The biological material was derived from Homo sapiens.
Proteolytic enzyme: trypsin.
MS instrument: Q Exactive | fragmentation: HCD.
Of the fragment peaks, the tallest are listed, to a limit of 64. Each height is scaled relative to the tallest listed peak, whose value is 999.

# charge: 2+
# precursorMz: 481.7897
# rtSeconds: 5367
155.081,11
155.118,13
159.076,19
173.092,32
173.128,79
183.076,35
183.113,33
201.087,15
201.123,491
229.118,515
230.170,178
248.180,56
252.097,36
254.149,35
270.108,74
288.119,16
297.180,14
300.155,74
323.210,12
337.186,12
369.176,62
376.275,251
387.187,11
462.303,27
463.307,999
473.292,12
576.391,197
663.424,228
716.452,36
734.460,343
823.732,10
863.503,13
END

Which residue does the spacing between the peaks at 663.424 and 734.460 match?
They sit 71.036 apart, and that matches alanine (A) (residue mass 71.037).

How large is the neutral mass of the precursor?
Evaluating 2 × (m/z − 1.00728) gives 961.565 Da.

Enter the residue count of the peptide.
It has 7 residues.

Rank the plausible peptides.
VEASISK(+229.16) (99%)

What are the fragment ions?
159.076 int(AS), 173.092 int(EA-CO), 183.076 int(EA-H2O), 201.087 int(EA), 201.123 a2, 229.118 b2, 230.170 cleaved tag, 270.108 int(EAS-H2O), 288.119 int(EAS), 300.155 b3, 323.210 y4-H2O++, 369.176 b4-H2O, 376.275 y1, 387.187 b4, 463.307 y2, 576.391 y3, 663.424 y4, 716.452 y5-H2O, 734.460 y5, 863.503 y6

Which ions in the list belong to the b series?
b2, b3 and b4.

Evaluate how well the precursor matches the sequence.
Expected m/z 481.7896; deviation +0.2 ppm.

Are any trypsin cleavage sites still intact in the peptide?
None were missed.

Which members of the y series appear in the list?
y1, y2, y3, y4, y5 and y6.